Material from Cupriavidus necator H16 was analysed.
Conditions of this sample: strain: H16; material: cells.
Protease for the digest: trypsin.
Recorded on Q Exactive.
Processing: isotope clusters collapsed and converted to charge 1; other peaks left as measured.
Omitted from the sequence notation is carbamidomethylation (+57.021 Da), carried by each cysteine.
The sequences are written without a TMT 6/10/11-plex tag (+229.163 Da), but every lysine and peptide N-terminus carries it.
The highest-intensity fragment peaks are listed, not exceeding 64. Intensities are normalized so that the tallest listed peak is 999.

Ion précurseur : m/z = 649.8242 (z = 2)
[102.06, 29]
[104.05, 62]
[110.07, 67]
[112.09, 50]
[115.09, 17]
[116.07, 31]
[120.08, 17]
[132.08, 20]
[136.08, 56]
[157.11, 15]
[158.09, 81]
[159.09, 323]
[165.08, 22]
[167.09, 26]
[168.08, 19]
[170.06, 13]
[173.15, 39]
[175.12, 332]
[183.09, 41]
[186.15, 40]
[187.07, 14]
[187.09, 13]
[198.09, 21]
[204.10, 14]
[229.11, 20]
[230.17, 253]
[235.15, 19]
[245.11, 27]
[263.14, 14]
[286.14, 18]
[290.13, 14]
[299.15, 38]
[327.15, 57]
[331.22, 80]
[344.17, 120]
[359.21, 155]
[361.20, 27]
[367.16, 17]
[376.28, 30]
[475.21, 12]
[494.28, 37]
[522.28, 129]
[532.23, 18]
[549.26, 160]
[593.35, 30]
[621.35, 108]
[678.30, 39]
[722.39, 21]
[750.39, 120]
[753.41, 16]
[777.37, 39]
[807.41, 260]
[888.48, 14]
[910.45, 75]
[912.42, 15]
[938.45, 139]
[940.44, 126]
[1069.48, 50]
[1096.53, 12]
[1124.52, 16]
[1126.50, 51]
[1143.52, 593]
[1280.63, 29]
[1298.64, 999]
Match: EYVEGMWR (confidence 99%)
Molecular formula: C56[13C]4H88N13[15N]O16S
Precursor error: +0.8 ppm
Share of listed intensity explained: 74%
Bonds covered: 7 of 7
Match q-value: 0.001
Source protein: GDP-mannose 4,6-dehydratase (gmd, Q0K7P5)
Location: 228-235
Species: Cupriavidus necator
Assignments: 1298.64 prec, 175.12 y_1, 159.09 immonium W, 807.41 b_5, 230.17 intact tag, 549.26 y_4, 359.21 b_1, 938.45 b_6, 522.28 b_2, 940.44 y_7, 344.17 y_2-NH3, 750.39 b_4, 621.35 b_3, 158.09 y_1-NH3, 331.22 a_1, 910.45 a_6, 104.05 immonium M, 136.08 immonium Y, 112.09 immonium R-NH3, 678.30 y_5, 777.37 y_6, 494.28 a_2, 593.35 a_3, 102.06 immonium E, 361.20 y_2, 722.39 a_4, 235.15 int YV-CO, 286.14 int VEG, 532.23 y_4-NH3, 157.11 y_1-H2O, 263.14 int YV, 187.07 int EG, 475.21 y_3-NH3